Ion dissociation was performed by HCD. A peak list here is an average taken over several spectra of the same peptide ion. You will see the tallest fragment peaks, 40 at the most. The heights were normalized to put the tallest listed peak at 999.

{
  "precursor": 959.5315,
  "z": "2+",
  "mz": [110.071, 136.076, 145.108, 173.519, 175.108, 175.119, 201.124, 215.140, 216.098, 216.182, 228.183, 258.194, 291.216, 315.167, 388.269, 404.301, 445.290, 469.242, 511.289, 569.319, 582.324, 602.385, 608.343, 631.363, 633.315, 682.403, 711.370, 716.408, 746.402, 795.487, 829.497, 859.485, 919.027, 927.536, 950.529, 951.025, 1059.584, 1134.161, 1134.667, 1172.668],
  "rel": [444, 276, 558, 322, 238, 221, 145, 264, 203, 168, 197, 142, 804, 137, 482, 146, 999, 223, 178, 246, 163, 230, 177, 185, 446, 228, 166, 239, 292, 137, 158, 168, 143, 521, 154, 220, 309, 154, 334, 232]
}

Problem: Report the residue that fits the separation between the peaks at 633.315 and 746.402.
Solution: Observed difference: 113.087. Matching residue: leucine or isoleucine (L/I). Residue mass: 113.084.

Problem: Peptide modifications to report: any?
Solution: Yes, as follows: an iTRAQ 4-plex tag on the N-terminus, oxidation on M2 and an iTRAQ 4-plex tag on K15.

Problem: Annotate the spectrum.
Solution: 145.108 tag ion, 215.140 int(LT), 216.182 a1, 291.216 y1, 388.269 y2, 445.290 y3, 569.319 b4-CH4SO, 633.315 b4, 682.403 b5-CH4SO, 716.408 y6, 746.402 b5, 795.487 b6-CH4SO, 829.497 y7, 859.485 b6, 927.536 parent-CH4SO^2, 950.529 parent-H2O^2, 951.025 parent-NH3^2, 1059.584 y9, 1172.668 y10

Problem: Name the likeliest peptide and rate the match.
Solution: (itraq4)-VM(ox)NQLLTEIDGVGPK(itraq4)
Confidence: 0.99

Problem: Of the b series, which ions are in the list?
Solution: b4, b5 and b6.

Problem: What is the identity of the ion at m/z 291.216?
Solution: Identity of m/z 291.216: y1 - the last residue (K), charge 1+.

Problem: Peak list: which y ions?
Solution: y1, y2, y3, y6, y7, y9 and y10.